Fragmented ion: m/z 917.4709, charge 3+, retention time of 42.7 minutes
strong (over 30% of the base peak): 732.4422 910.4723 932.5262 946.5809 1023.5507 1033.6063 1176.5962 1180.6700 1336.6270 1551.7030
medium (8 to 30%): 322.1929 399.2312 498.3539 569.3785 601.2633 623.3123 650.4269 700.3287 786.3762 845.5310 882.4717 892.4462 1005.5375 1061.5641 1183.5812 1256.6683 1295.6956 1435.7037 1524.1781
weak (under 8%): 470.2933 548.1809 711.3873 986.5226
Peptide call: EEN[+0.9840]ARVPIIC[+57.0215]TGNDFSTLYAPLIR 90%
Modifications: deamidation on N3 and carbamidomethylation on C10 | Elemental formula: C121H192N32O39S | Calculated mass: 2749.3745 Da | Precursor mass error: +5.9 ppm | Share of listed intensity explained: 51% | Bond coverage: 12 of 23
What each peak is:
| m/z | ion |
|---|---|
| 569.3785 | y_5 |
| 601.2633 | b_5 |
| 700.3287 | b_6 |
| 732.4422 | y_6 |
| 845.5310 | y_7 |
| 882.4717 | a_8 |
| 892.4462 | b_8-H2O |
| 910.4723 | b_8 |
| 946.5809 | y_8 |
| 1005.5375 | b_9-H2O |
| 1023.5507 | b_9 |
| 1033.6063 | y_9 |
| 1180.6700 | y_10 |
| 1183.5812 | b_10 |
| 1295.6956 | y_11 |

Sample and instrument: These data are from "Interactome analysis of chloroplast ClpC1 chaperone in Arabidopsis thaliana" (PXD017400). The sample was sourced from Arabidopsis thaliana. Experimental condition: material: rosette leaf, StrepTactin affinity eluate. Proteolysis: trypsin. Instrument of acquisition: Q Exactive.